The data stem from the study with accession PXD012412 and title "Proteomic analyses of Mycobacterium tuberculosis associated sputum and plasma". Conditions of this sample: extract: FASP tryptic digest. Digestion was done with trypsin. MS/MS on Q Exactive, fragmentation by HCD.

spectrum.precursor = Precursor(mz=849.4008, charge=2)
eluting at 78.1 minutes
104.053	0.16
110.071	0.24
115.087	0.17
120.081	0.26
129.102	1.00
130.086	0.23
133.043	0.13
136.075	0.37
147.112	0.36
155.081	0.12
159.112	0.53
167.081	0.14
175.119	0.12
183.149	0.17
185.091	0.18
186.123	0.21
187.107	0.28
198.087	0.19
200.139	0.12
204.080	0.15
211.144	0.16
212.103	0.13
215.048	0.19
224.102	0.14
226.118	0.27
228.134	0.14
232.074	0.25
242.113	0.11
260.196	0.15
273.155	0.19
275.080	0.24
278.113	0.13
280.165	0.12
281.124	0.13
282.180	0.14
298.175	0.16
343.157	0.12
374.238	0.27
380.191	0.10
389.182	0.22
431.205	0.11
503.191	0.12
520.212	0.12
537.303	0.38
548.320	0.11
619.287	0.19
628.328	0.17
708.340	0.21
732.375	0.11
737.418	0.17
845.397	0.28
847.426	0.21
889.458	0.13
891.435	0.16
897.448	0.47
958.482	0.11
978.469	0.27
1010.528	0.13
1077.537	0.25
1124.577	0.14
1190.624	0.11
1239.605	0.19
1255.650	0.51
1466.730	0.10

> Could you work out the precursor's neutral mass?
The calculation (m/z − 1.00728) × 2 returns 1696.787 Da.

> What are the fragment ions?
y1 +K (147.112); y2 +L (260.196); y3 +N (374.238); y4 +Y (537.303); y6 +SI (737.418); y7 +C[+57.0215] (897.448); y8 +I (1010.528); y9 +N (1124.577); y10 +D (1239.605); y13 +GGL (1466.730); b2 +AC[+57.0215] (232.074); y1-H2O (129.102); y1-NH3 (130.086); a2 (204.080); internal GGL (228.134); internal C[+57.0215]GG (275.080); internal DNIC[+57.0215] (503.191); Imm-C(cam) (133.043); Imm-Y (136.075)

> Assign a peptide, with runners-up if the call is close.
AC[+57.0215]GGLDNIC[+57.0215]SIYNLK, probability 0.99